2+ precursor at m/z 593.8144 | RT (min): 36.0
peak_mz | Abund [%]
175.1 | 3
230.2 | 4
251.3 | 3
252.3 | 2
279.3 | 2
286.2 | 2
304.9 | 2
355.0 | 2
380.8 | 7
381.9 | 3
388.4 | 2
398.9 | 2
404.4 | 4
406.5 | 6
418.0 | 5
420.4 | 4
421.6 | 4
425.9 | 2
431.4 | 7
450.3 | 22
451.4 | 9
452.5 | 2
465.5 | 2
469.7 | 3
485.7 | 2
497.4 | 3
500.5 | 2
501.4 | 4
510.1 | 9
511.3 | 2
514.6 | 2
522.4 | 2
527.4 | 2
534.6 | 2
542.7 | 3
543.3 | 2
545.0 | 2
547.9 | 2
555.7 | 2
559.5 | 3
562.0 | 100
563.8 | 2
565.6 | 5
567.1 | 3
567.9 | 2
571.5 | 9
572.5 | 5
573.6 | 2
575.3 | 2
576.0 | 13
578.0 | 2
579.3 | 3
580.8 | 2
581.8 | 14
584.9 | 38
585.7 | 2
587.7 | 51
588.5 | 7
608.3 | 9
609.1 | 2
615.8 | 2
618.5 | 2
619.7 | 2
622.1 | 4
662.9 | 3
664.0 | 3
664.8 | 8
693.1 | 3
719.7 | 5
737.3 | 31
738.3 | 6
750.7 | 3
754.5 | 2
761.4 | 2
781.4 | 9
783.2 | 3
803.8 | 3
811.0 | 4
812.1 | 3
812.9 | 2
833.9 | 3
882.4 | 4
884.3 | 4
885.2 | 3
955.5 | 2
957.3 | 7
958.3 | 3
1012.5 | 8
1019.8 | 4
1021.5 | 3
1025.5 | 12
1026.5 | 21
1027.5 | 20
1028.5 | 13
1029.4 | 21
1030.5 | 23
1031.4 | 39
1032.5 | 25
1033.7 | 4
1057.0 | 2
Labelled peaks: 175.1 (y1+), 450.3 (y3+), 579.3 (y4+), 584.9 (p-H2O++), 608.3 (b3+), 609.1 (b3+ isotope), 737.3 (b4+), 738.3 (b4+ isotope), 781.4 (y6+), 884.3 (b5+), 1012.5 (b6+)
Candidate sequences: {"(tmtpro)-TAMEFQR": "moderate"}
Neutral mass: 1185.614 Da

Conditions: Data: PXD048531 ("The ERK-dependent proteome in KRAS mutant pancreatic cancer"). Source species: Homo sapiens. Experimental condition: material: cultured cells; health: pancreatic ductal adenocarcinoma (KRAS mutant); extract: total peptides (global proteome); multiplexed conditions: SCH772984 1 uM vs vehicle (DMSO), 1 h and 24 h; fraction: 16. Proteolysis was carried out with trypsin. Spectra were acquired by CID fragmentation; the instrument was Orbitrap Fusion Lumos. The fragment scans are low resolution (about ±0.5 m/z).